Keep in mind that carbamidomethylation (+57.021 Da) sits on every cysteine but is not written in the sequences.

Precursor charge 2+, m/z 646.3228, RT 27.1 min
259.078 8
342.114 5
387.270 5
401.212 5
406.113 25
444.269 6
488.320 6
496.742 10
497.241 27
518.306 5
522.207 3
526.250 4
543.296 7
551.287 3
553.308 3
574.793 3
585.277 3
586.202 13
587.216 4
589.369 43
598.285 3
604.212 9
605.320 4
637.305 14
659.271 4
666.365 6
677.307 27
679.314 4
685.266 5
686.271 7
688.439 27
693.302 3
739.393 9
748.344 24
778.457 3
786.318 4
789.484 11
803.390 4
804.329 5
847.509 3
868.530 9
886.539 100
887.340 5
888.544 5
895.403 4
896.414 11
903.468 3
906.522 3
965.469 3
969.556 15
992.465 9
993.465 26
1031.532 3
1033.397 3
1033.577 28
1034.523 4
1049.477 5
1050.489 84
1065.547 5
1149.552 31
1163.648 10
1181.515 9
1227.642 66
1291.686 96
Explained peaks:
y3 387.270
y4 488.320
y5 589.369
y6 688.439
y7 789.484
y8 886.539
y9 1033.577
b2 259.078
b3 406.113
b5 604.212
b7 804.329
y8-H2O 868.530
b3-CH4SO 342.114
b5-H2O 586.202
b6-H2O 685.266
b7-H2O 786.318
Interpretation: [-17.0265]-QM[+15.9949]M[+15.9949]PTVTTVIR, probability 0.99
PTMs: cyclisation to pyroglutamate on the N-terminus, oxidation on M2 and oxidation on M3
Calculated mass: 1290.6312 Da
Share of listed intensity explained: 34%
Cleavages seen: 7 of 10
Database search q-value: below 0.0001
Neutral mass: 1290.631 Da
Residues the ladder does not order: Q1-M2, V9-R11

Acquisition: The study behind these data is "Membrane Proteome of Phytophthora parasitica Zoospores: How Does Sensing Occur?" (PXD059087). Species of origin: Phytophthora nicotianae. Sample conditions: material: zoospore flagella membrane fraction; time: zoospore stage; medium: V8 liquid medium, then 2% water agar for 7 days, zoospores released in water; extract: membrane-enriched (Mem-PER), SDS-PAGE gel band in-gel tryptic digest. The peptides come from proteins digested with trypsin. These spectra were measured on timsTOF Pro.